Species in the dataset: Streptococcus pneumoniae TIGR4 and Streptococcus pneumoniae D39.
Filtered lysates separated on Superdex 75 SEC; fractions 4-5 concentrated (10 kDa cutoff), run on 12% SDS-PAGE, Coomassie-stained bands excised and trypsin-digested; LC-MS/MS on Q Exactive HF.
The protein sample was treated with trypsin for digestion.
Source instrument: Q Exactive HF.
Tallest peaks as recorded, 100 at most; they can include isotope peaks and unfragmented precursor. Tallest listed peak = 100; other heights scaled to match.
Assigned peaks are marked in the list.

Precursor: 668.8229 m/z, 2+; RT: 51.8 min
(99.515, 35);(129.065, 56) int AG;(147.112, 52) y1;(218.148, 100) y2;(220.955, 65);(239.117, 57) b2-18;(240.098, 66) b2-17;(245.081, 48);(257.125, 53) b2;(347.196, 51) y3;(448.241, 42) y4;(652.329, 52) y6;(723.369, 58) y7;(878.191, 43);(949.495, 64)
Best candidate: QQLDEAGFTEAK
Estimated confidence: 0.99
Molecular formula: C57H89N15O22
Precursor error: +0.4 ppm
Matched intensity: 70%
Bonds covered: 7 of 11
From protein: Nicotinate phosphoribosyltransferase (pncB, A0A0H2ZM51)
Residues: 273-284
Neutral mass: 1335.631 Da